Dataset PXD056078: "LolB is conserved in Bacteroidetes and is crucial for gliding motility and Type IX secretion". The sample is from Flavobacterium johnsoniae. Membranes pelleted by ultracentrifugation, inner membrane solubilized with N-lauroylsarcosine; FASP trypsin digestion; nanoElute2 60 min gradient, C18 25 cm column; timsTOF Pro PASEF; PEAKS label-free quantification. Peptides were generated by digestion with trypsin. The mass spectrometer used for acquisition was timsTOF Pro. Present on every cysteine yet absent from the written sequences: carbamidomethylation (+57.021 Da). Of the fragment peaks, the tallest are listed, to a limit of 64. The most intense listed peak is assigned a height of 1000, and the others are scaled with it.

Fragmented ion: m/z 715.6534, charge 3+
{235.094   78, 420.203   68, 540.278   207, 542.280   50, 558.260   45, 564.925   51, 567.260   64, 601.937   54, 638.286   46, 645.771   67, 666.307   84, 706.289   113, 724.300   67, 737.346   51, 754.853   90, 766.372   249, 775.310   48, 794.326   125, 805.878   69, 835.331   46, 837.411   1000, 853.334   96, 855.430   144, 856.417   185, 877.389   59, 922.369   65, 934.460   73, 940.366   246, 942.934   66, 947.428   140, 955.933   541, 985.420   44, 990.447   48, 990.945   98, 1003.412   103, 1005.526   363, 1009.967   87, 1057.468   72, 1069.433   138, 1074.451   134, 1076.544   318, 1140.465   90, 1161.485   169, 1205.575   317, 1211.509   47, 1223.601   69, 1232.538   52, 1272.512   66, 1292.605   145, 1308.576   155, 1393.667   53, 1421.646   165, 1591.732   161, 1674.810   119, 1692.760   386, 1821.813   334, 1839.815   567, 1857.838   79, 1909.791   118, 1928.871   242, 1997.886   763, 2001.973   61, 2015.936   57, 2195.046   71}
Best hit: KAEGT[Dehydrated]APEAPAAESESTTEASE (toss-up); else KAE[Dehydrated]GTAPEAPAAESESTTEASE (long shot); else KAEGTAPE[Dehydrated]APAAESESTTEASE (long shot)
Organism: Flavobacterium johnsoniae; Measured neutral mass: 2143.938 Da
Peak identities for the leading candidate: y2+ (235.09); b6+ (540.28); b14-NH3++ (638.29); y7-H2O+ (706.29); y7+ (724.30); b16++ (754.85); b8+ (766.37); y8-H2O+ (835.33); b9+ (837.41); y8+ (853.33); y9-H2O+ (922.37); b10+ (934.46); y9+ (940.37); b20-NH3++ (947.43); b20++ (955.93); b21-H2O++ (990.45); b21-NH3++ (990.95); y10+ (1069.43); b12+ (1076.54); y11+ (1140.47); b13+ (1205.58); y12+ (1211.51); b14+ (1292.61); b15+ (1421.65); b17-H2O+ (1591.73); b18-H2O+ (1692.76); b19-H2O+ (1821.81); b19+ (1839.82); b21+ (1997.89)